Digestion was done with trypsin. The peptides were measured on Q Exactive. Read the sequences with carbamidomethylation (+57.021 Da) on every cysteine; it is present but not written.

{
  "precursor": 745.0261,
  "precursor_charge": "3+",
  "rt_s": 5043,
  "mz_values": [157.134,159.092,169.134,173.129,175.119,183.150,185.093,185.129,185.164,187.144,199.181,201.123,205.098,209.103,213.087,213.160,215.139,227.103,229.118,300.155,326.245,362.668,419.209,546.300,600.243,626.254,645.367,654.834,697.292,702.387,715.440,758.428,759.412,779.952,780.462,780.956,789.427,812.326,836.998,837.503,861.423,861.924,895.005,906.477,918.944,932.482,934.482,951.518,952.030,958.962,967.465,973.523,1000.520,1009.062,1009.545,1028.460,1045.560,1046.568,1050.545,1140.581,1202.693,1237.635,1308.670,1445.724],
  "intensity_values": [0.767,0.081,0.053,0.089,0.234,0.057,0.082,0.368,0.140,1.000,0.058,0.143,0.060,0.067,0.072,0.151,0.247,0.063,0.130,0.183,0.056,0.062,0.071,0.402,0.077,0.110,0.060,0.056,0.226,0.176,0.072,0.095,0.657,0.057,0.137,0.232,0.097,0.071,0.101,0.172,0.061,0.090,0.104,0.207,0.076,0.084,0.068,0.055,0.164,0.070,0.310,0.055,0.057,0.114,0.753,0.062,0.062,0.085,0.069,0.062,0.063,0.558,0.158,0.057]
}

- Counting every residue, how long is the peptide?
  The peptide is 21 residues long.

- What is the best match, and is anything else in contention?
  AIDPN(+0.98)FEHAPSFFGGVGNLSR - 95%

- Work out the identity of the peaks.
  175.119 y1; 546.300 y5; 645.367 y6; 702.387 y7; 759.412 y8; 906.477 y9; 1140.581 y11; 1237.635 y12; 1308.670 y13; 654.834 y13(2+); 1445.724 y14; 861.423 y16(2+); 918.944 y17(2+); 967.465 y18(2+); 185.129 b2; 300.155 b3; 157.134 a2; 173.129 internal LS-CO; 185.093 internal PS; 201.123 internal LS; 205.098 internal FG; 209.103 internal HA; 213.087 internal DP; 229.118 internal ID; 626.254 internal PN(+0.98)FEH; 697.292 internal PN(+0.98)FEHA; 861.924 y16(2+) M+1